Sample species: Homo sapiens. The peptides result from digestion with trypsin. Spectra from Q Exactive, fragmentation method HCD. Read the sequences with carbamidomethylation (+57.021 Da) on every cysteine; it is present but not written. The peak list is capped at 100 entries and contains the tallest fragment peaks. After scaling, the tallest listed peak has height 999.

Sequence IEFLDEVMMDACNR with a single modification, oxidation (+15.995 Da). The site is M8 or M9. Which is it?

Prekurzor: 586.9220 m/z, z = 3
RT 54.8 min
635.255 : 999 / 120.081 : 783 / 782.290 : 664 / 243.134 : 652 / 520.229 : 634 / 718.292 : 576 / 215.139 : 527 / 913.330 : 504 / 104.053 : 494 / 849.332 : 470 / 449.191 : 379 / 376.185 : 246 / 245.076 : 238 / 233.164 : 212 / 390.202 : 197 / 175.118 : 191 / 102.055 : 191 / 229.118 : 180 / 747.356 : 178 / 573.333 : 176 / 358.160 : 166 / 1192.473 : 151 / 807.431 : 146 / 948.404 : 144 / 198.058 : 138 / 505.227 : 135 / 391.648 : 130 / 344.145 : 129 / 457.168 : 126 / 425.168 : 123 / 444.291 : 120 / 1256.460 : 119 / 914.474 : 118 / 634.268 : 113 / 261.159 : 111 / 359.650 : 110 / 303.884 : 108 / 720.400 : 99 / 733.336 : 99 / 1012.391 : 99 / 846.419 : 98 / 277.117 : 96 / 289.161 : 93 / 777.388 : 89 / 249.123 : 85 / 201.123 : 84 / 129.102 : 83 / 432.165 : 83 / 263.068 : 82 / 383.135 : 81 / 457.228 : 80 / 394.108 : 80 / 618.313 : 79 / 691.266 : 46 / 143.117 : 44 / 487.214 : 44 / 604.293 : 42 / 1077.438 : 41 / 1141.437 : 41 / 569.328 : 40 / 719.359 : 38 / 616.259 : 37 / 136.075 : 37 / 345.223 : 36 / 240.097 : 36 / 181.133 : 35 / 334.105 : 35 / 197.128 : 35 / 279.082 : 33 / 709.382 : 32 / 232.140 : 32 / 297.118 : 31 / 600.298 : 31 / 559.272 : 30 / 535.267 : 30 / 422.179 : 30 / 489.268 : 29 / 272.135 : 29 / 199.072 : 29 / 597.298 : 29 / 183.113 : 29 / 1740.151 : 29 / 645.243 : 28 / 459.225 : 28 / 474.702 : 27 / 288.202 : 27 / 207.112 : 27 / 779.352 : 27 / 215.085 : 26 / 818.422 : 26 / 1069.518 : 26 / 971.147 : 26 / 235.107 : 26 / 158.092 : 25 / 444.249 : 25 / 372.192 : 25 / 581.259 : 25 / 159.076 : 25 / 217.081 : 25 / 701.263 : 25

It sits on M9: IEFLDEVMM(+15.99)DACNR. It is M9, and not M8, that fits y6++ at 391.648 and y6 at 782.290.

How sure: almost certain, 99%
Peak assignments: y1 = 175.118 | y2 = 289.161 | y3 = 449.191 | y4 = 520.229 | y5 = 635.255 | y6 = 782.290 | y6++ = 391.648 | y7 = 913.330 | y7++ = 457.168 | y8 = 1012.391 | y9 = 1141.437 | y10 = 1256.460 | b2 = 243.134 | b3 = 390.202 | b5 = 618.313 | b6 = 747.356 | b7 = 846.419 | y1-NH3 = 158.092 | y2-NH3 = 272.135 | y3-NH3 = 432.165 | y6-CH4SO = 718.292 | y6-CH4SO++ = 359.650 | y6-NH3++ = 383.135 | y7-CH4SO = 849.332 | y7-CH4SO++ = 425.168 | y8-CH4SO = 948.404 | y9-CH4SO = 1077.438 | y10-CH4SO = 1192.473 | b3-H2O = 372.192 | b5-H2O = 600.298 | a2 = 215.139 | a6 = 719.359 | a7 = 818.422 | int(LD-CO) = 201.123 | int(DE-CO) = 217.081 | int(LD) = 229.118 | int(FL-CO) = 233.164 | int(DE) = 245.076 | int(EF-CO) = 249.123 | int(FL) = 261.159 | int(M(+15.99)D) = 263.068 | int(EF) = 277.117 | int(MM(+15.99)) = 279.082 | int(M(+15.99)DA) = 334.105 | int(DEV) = 344.145 | int(LDE) = 358.160 | int(FLD) = 376.185 | int(MM(+15.99)D) = 394.108 | int(LDEV) = 457.228 | int(EFLD) = 505.227 | immonium E = 102.055 | immonium M = 104.053 | immonium F = 120.081